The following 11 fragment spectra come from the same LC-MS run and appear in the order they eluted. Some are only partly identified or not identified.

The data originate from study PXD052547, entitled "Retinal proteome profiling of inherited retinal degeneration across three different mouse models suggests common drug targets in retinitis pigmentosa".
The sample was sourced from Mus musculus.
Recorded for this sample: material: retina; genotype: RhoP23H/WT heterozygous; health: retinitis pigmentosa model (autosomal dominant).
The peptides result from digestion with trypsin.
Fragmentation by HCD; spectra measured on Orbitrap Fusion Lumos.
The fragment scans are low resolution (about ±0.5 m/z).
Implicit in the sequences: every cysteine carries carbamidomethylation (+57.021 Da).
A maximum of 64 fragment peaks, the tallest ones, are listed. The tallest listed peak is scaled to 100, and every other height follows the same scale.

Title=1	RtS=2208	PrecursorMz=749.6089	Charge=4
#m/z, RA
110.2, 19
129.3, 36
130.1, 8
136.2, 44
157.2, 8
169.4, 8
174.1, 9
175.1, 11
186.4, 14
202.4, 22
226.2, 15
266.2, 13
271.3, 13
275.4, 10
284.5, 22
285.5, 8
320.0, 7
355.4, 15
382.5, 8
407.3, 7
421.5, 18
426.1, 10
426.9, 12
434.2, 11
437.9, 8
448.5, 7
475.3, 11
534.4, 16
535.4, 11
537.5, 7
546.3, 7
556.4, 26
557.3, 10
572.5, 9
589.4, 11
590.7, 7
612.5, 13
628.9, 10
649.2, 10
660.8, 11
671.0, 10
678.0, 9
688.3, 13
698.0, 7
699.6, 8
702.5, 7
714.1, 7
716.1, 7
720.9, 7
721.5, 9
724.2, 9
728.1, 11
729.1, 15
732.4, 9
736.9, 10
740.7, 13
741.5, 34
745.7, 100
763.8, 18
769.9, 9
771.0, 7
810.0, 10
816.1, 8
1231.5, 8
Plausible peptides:
* NSSYVHGGVDASGKPQEAVYGQNDIHHK via the M+1 peak [90%]
Bond coverage: 7 of 27
Fragment assignments: {"y2": 284.5, "y3": 421.5, "y6": 763.8, "y6^2+": 382.5, "y14^3+": 546.3, "b2": 202.4, "b7": 745.7, "b15^2+": 729.1, "y1-18": 129.3, "b3-18": 271.3, "y4 or b5-17": 534.4, "immonium H": 110.2, "immonium Y": 136.2}

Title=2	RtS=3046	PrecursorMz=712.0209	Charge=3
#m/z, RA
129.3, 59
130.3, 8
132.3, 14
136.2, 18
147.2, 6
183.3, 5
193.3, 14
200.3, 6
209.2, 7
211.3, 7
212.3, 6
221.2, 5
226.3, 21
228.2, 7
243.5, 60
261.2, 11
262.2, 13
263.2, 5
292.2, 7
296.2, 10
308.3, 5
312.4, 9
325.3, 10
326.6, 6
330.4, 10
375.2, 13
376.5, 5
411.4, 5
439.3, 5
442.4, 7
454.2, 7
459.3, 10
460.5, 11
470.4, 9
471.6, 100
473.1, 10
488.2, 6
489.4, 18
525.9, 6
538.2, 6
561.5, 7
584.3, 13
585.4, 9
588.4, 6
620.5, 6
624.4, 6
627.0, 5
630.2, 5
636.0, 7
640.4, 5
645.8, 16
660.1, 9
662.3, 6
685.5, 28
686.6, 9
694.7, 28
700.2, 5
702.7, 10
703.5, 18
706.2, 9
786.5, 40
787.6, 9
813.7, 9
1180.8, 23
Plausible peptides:
* GYKPPDEGPSEYQTIPLNK via the M+1 peak [80%]
* GYKPPDEGPSEYQ(deam)TIPLNK [5%]
Fragment assignments (best match): {"y1": 147.2, "y2": 261.2, "y5": 584.3, "y6": 685.5, "y7": 813.7, "y11^2+": 645.8, "b2": 221.2, "y1-18": 129.3, "y4-17": 454.2, "b6-18": 640.4, "b9^2+ or y4": 471.6, "immonium Y": 136.2, "y6 M+1": 686.6}

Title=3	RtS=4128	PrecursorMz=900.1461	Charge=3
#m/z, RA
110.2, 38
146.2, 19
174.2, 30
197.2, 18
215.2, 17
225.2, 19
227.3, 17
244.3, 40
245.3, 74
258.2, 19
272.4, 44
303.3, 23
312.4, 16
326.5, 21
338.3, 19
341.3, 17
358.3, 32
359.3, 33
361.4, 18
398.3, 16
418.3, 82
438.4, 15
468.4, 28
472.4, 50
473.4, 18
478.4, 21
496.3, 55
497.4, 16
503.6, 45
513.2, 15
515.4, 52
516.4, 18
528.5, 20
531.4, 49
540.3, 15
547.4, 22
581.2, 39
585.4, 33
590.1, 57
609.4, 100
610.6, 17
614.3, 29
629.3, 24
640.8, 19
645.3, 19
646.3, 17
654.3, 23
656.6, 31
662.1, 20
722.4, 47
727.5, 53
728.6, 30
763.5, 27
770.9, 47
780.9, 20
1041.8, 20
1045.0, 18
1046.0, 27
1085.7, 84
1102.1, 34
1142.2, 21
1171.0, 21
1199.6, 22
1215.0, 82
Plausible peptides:
* DGVSHLIQSGGLGGLQHNTVLVGWPR via the M+1 peak [85%]
Bond coverage: 10 of 25
Fragment assignments: {"y2": 272.4, "y4": 515.4, "y4^2+": 258.2, "y5": 614.3, "y6": 727.5, "y9": 1041.8, "y10^2+": 590.1, "y20^2+": 1045.0, "y21^2+": 1102.1, "y22^3+": 780.9, "b4": 359.3, "b5": 496.3, "b6": 609.4, "b7": 722.4, "b4-18": 341.3, "b5-18": 478.4, "a3": 244.3, "immonium H": 110.2, "b5 M+1": 497.4, "y4 M+1": 516.4, "b6 M+1": 610.6, "y6 M+1": 728.6}

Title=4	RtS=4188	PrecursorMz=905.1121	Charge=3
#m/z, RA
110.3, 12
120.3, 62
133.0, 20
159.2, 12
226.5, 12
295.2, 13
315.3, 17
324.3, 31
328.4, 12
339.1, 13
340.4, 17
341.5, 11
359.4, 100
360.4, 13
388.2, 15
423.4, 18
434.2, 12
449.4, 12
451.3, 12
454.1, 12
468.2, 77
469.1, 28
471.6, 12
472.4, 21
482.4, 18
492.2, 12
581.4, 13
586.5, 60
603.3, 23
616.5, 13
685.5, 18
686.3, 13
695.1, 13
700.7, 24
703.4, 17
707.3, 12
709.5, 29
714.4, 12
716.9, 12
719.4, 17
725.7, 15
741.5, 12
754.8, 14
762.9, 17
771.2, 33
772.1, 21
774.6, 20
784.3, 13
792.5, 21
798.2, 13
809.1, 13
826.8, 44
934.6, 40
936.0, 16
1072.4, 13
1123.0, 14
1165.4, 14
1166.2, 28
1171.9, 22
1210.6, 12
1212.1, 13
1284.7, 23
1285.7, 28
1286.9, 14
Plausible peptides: not identified

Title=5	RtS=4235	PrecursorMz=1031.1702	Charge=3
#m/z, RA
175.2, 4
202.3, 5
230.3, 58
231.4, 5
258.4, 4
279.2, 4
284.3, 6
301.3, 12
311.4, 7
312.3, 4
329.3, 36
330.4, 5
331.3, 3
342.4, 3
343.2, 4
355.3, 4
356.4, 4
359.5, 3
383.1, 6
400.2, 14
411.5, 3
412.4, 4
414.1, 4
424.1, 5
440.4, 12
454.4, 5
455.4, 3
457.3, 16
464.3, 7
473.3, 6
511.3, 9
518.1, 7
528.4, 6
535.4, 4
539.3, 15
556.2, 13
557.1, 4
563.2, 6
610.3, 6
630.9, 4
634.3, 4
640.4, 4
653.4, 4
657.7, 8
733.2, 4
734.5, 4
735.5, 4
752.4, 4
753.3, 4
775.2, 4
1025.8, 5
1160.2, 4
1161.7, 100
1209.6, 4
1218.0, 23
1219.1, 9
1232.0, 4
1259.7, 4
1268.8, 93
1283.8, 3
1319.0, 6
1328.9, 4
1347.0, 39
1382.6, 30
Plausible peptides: no confident match

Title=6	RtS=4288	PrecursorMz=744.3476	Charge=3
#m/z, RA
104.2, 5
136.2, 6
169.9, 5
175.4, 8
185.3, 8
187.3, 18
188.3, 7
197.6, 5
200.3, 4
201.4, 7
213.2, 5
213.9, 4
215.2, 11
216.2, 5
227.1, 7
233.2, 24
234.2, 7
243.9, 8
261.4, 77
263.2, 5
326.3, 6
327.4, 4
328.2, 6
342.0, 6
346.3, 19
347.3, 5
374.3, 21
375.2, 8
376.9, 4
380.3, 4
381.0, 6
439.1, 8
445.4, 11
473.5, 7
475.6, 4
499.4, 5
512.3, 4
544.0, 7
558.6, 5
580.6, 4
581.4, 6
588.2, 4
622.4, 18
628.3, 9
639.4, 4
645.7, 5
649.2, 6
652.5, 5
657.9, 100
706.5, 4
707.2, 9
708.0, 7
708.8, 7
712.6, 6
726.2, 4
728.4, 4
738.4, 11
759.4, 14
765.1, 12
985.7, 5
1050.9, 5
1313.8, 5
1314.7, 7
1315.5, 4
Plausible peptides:
* MEIVDDDVPSLWAHGFQDR via the M+1 peak [65%]
Fragment assignments: {"y5": 622.4, "y6": 759.4, "y6^2+": 380.3, "y11": 1313.8, "y12^2+": 707.2, "y17^2+": 985.7, "b2": 261.4, "b3": 374.3, "b5": 588.2, "a2": 233.2, "a3": 346.3, "a4": 445.4, "precursor-18^3+": 738.4}

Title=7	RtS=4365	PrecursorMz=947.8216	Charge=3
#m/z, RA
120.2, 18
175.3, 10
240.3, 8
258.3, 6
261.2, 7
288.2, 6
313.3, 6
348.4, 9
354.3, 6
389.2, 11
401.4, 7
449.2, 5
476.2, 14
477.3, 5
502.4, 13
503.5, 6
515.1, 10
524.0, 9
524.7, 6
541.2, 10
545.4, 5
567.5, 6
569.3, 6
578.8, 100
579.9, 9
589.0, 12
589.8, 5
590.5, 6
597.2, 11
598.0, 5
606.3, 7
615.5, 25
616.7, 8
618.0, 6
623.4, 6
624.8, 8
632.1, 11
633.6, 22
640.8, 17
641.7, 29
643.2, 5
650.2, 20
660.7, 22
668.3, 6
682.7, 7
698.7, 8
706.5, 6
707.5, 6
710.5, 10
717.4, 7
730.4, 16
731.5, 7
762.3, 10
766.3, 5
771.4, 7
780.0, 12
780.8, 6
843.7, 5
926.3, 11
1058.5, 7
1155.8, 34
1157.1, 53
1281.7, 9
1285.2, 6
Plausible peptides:
* PLHQLATDSTFSMEQPGGTLDLTLIR [99%]
Precursor mass error: +1.8 ppm | Bond coverage: 12 of 25
Fragment assignments: {"y1": 175.3, "y2": 288.2, "y3": 401.4, "y4": 502.4, "y5": 615.5, "y6": 730.4, "y7": 843.7, "y11": 1155.8, "y11^2+": 578.8, "b3": 348.4, "b4": 476.2, "b12^2+": 650.2, "b14^2+": 780.0, "b12-17": 1281.7, "immonium F": 120.2, "b4 M+1": 477.3, "y6 M+1": 731.5}

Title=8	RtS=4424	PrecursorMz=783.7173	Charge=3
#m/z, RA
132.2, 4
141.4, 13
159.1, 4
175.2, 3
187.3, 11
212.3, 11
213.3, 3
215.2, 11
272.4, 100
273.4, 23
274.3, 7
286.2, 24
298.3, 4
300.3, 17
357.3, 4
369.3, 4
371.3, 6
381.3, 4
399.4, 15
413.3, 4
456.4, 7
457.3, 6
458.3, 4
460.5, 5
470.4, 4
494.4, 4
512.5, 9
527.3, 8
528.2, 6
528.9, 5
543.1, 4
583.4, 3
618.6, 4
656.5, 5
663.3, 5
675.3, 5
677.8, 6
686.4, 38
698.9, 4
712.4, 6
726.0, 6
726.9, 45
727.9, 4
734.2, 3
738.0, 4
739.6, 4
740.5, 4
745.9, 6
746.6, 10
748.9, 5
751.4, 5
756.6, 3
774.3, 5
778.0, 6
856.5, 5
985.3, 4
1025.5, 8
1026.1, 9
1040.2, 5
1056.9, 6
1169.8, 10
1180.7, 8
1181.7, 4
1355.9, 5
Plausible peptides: unassigned

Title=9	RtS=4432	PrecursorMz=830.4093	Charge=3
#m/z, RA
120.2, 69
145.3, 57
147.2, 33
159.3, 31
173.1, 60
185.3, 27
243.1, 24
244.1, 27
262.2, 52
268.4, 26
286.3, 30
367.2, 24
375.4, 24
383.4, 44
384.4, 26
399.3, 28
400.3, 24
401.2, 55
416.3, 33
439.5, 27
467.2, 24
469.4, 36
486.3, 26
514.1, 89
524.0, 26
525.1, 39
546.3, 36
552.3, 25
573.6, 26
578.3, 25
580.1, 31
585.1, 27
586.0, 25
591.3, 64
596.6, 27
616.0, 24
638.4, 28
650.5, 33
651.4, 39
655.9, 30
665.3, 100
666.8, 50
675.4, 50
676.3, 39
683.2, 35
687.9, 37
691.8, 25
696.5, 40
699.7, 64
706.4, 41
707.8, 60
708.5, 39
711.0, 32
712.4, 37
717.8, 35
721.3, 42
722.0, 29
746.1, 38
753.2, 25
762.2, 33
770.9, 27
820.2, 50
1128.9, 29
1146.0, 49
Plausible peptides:
* TADQTSLHLVDFLVQNCGNLDK via the M+1 peak [85%]
Bond coverage: 12 of 21
Fragment assignments: {"y1": 147.2, "y2": 262.2, "y3": 375.4, "y5": 546.3, "y6": 706.4, "y7": 820.2, "y18^3+": 691.8, "b2": 173.1, "b4": 416.3, "b11^2+": 591.3, "b12^2+": 665.3, "b13^2+": 721.3, "b14^2+": 770.9, "y2-18": 244.1, "b4-17": 399.3, "b12-18^2+": 655.9, "immonium F": 120.2}

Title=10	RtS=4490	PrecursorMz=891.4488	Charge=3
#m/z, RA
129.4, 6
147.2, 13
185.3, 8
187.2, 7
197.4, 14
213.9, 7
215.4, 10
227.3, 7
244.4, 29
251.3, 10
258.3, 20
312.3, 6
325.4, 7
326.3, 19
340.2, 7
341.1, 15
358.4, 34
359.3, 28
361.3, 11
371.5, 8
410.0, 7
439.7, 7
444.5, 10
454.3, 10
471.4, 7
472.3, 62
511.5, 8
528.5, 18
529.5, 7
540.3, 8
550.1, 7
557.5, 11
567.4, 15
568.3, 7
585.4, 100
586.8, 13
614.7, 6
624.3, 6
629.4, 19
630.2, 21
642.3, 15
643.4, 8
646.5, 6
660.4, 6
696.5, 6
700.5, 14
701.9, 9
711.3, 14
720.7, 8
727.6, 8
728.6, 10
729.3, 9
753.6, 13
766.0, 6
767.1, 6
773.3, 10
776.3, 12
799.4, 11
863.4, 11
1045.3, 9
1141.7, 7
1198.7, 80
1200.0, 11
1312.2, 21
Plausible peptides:
* DYVDHVSQVEPVDGVVLVDPELVK and a sodium ion in place of a proton (+21.982 Da), position not fixed by the fragments [90%]
Fragment assignments: {"y1": 147.2, "y5": 585.4, "y6": 700.5, "y7": 799.4, "y12^2+": 642.3, "y20^3+": 727.6, "y21^3+": 766.0, "b5": 630.2, "b6": 729.3, "b11^2+": 646.5, "b13^2+": 753.6, "y4-17": 471.4, "y5-18": 567.4, "b6-18": 711.3}

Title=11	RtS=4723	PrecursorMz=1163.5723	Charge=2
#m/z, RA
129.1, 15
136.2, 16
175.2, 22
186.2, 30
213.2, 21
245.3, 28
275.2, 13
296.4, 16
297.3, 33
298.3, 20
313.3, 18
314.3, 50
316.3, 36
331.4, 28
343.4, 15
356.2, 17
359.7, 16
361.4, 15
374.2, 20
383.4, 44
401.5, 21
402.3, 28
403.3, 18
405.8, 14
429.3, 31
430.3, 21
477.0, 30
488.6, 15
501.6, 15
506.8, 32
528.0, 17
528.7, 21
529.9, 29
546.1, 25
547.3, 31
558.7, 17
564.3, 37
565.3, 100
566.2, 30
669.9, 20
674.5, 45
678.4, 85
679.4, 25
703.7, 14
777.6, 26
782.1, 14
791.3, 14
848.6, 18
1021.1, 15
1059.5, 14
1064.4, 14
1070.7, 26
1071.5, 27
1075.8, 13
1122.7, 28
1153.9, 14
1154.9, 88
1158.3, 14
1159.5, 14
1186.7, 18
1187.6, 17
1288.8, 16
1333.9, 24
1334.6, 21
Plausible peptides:
* QGQYSPM(ox)AIEEQ(deam)VAVIYAGVR [40%]
* QGQYSPM(ox)AIEEQVAVIYAGVR via the M+1 peak [35%]
Fragment assignments (best match): {"y1": 175.2, "y3": 331.4, "y4": 402.3, "y5": 565.3, "y6": 678.4, "y7": 777.6, "y8": 848.6, "y12": 1334.6, "b2": 186.2, "b3": 314.3, "b4": 477.0, "b5": 564.3, "y3-18": 313.3, "b3-17": 297.3, "b7-17": 791.3, "b5-17 or y5-18": 547.3, "precursor-18^2+": 1154.9, "immonium Y": 136.2, "y5 M+1": 566.2, "y6 M+1": 679.4}